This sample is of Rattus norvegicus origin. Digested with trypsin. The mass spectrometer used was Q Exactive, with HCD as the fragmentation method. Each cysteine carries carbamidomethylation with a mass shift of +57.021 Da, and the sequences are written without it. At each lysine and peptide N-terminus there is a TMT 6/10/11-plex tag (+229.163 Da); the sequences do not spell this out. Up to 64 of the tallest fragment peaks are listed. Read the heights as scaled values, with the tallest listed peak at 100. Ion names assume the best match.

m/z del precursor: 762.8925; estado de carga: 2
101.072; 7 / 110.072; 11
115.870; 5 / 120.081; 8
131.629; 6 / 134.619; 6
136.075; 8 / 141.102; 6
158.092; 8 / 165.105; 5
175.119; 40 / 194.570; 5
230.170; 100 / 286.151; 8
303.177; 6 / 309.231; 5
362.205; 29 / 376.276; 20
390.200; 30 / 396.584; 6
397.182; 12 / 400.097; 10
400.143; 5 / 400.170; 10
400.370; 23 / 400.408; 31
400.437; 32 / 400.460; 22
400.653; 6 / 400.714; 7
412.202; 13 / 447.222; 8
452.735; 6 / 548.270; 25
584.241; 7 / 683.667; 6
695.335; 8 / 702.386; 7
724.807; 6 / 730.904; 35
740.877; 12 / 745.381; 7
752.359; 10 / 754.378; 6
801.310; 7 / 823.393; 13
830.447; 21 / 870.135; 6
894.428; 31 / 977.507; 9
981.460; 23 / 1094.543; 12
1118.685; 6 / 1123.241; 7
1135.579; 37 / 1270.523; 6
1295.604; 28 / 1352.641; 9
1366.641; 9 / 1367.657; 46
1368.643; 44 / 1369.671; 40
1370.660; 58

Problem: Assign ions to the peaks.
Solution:
101.072	imm Q
120.081	imm F
158.092	y1-NH3
175.119	y1
230.170	tag ion
286.151	y2-NH3
303.177	y2
362.205	a1
390.200	b1
447.222	b2
548.270	b3
695.335	b4
702.386	y6
752.359	b5
754.378	precursor-NH3++
823.393	b6
830.447	y8
894.428	b7
977.507	y9
981.460	b8
1094.543	b9
1135.579	y11

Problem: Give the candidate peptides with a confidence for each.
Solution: CGTFGAASLQQR
Estimated confidence: very strong, 99%

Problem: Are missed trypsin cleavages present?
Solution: No.

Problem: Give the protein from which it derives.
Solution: Dynein axonemal assembly factor 10 (Dnaaf10, A0ABK0LB32), residues 80 to 91.

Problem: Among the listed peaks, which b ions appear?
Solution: b1, b2, b3, b4, b5, b6, b7, b8 and b9.

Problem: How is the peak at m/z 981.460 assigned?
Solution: m/z 981.460 represents b8, namely the first 8 residues (CGTFGAAS), charge 1+.